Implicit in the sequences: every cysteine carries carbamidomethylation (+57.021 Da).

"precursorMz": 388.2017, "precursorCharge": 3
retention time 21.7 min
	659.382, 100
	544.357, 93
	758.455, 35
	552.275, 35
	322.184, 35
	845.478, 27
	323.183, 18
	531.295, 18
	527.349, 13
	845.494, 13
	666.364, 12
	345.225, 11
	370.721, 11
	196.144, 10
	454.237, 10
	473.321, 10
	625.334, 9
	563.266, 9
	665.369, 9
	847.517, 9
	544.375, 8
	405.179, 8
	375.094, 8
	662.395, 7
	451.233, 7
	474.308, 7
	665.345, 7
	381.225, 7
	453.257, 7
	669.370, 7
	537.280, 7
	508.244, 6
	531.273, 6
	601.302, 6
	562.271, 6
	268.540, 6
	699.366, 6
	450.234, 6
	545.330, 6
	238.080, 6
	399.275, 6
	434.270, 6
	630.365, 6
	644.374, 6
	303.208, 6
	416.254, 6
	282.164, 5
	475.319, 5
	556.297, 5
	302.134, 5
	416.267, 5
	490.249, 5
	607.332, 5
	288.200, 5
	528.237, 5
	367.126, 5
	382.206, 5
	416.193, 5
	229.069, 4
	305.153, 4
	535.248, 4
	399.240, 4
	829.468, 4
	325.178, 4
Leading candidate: ADMSVDAGLRK 99%
Mods: none
Formula: C47H83N15O17S
Calculated monoisotopic mass: 1161.5812 Da
Error: +1.8 ppm
Backbone bonds with an ion: 6 of 10
Organism: Caulobacter vibrioides
Measured neutral mass: 1161.583 Da
Peak assignments: 302.134 -> int(SVD), 303.208 -> y(2), 370.721 -> y(7)-H2O^2, 399.275 -> y(3)-NH3, 473.321 -> y(4), 537.280 -> y(10)-H2O^2, 544.357 -> y(5), 659.382 -> y(6), 758.455 -> y(7), 845.478 -> y(8)

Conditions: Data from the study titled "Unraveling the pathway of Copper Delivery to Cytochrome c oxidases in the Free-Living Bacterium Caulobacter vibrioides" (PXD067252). Sample: Caulobacter vibrioides NA1000. The sample: strain: NA1000; material: whole cells. Protease for the digest: trypsin. Instrument for these spectra: timsTOF Pro.